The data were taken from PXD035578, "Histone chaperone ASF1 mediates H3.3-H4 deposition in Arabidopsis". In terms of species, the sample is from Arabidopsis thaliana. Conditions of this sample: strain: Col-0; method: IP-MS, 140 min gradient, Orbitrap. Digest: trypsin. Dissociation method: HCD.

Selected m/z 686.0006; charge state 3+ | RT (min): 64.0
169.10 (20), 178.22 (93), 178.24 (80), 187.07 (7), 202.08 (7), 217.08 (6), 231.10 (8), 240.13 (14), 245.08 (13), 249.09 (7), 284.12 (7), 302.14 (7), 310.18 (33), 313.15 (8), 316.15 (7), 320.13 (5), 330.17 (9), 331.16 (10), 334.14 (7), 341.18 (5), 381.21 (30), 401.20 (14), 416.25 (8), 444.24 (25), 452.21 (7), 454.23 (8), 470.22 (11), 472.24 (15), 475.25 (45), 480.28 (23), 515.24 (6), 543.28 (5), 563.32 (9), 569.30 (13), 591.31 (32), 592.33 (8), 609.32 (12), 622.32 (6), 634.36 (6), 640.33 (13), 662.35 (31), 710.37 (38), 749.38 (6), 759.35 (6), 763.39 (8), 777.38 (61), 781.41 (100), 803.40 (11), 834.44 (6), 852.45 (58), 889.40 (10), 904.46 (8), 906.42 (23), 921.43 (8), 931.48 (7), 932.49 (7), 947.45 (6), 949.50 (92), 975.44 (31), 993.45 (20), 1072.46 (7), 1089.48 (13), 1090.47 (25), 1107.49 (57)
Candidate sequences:
#1 KSDLFADESNPAATEVAYK, confident
Molecular formula: C90H138N22O33
Calculated monoisotopic mass: 2054.9797 Da
Neutral mass: 2054.980 Da
Specificity: one end was not made by the enzyme
Assigned peaks: 781.41 -> y7, 949.50 -> y9, 777.38 -> b7, 852.45 -> y8, 1107.49 -> b10, 475.25 -> y9^2+, 710.37 -> y6, 310.18 -> y2, 591.31 -> b5, 975.44 -> b9-H2O, 662.35 -> b6, 381.21 -> y3, 1090.47 -> b10-NH3, 444.24 -> b4, 906.42 -> b8, 480.28 -> y4, 993.45 -> b9, 169.10 -> internal PA, 240.13 -> internal PAA, 401.20 -> internal ATEV, 245.08 -> internal DE, 1089.48 -> b10-H2O, 609.32 -> y5, 470.22 -> internal PAATE, 331.16 -> b3, 563.32 -> a5, 330.17 -> internal TEV, 231.10 -> internal TE, 313.15 -> b3-H2O, 416.25 -> a4, 316.15 -> internal SDL, 187.07 -> internal AD, 334.14 -> internal FAD, 202.08 -> internal SN, 302.14 -> internal ATE, 284.12 -> internal ATE-H2O, 834.44 -> y8-H2O, 749.38 -> a7, 217.08 -> internal ES, 634.36 -> a6, 341.18 -> internal PAAT